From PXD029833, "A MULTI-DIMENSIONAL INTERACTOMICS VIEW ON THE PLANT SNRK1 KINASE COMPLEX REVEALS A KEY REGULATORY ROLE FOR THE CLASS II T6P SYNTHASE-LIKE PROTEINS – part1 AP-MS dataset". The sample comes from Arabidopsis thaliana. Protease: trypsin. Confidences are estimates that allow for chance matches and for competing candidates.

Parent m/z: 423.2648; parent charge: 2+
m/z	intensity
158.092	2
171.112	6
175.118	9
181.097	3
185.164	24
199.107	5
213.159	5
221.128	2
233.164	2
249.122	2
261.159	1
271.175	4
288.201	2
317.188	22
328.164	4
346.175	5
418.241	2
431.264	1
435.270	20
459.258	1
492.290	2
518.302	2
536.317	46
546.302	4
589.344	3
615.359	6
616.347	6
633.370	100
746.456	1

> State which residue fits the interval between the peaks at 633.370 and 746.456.
The observed gap, 113.086, agrees with the residue mass of leucine or isoleucine (L/I), 113.084.

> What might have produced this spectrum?
1. VLPTFLR	very strong

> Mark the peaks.
y1 175.118; y2 288.201; y3 435.270; y4 536.317; y5 633.370; y5 2+ 317.188; y6 746.456; b2 213.159; y1-NH3 158.092; y2-NH3 271.175; y3-NH3 418.241; y4-H2O 518.302; y5-H2O 615.359; y5-NH3 616.347; a2 185.164; internal PT-CO 171.112; internal PT-H2O 181.097; internal PT 199.107; internal TF-CO 221.128; internal FL-CO 233.164; internal TF 249.122; internal FL 261.159; internal PTF-H2O 328.164; internal PTF 346.175; internal LPTF 459.258

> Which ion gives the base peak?
Assignment for m/z 633.370: y5, i.e. the last 5 residues (PTFLR), charge 1+.